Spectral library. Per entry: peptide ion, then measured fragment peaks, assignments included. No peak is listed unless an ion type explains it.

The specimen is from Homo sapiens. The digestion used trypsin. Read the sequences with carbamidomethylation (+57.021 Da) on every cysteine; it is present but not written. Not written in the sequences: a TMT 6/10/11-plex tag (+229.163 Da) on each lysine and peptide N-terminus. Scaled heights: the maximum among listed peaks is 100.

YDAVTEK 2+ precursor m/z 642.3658
230.170 100 tag ion
365.240 7 a1
376.276 31 y1
393.234 10 b1
505.321 15 y2
508.261 61 b2
551.304 3 a3
579.297 31 b3
606.369 24 y3
633.359 3 precursor-H2O++
650.376 8 a4
678.367 26 b4
705.433 6 y4
761.412 3 b5-H2O
776.473 21 y5
779.419 10 b5
890.462 2 b6-H2O
891.497 11 y6
908.464 9 b6
Estimated probability: 0.99

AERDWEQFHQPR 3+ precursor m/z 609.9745
101.071 18 imm Q
102.055 8 imm E
110.072 100 imm H
112.087 9 imm R-NH3
120.081 21 imm F
158.092 17 y1-NH3
175.120 29 y1
230.170 82 tag ion
255.145 21 y2-NH3
266.124 6 internal-HQ
272.172 42 y2
285.136 5 internal-FH
301.209 7 b1
351.192 6 b4++
400.230 9 y3
430.254 5 b2
537.290 23 y4
572.779 7 b7++
684.353 48 y5
812.419 15 y6
870.420 6 b5-NH3
1127.540 15 y8
1274.591 8 b8-NH3
1291.623 8 b8
Estimated probability: 0.99

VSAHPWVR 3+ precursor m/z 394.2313
110.071 100 imm H
112.087 1 imm R-NH3
158.092 2 y1-NH3
175.119 24 y1
230.169 13 tag ion
256.144 9 internal-PW-CO
258.161 6 internal-WV-CO
274.189 10 y2
279.163 2 y4++
284.140 12 internal-PW
286.154 2 internal-WV
301.243 7 a1
329.239 14 b1
383.207 2 y6++
388.276 5 a2
398.260 7 b2-H2O
416.271 40 b2
443.242 1 y3-NH3
459.312 20 a3
460.266 31 y3
469.297 8 b3-H2O
487.308 37 b3
540.296 5 y4-NH3
557.319 29 y4
596.371 7 a4
624.365 2 b4
Estimated probability: 0.99

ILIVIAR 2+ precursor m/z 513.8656
158.091 12 y1-NH3
175.119 100 y1
213.159 10 internal-IV
229.129 20 y2-NH3
230.170 85 tag ion
315.259 19 a1
326.242 11 internal-LIV
342.214 15 y3-NH3
343.253 44 b1
456.339 45 b2
569.426 100 b3
668.490 72 b4
684.483 19 y6
781.577 14 b5
Estimated probability: 0.99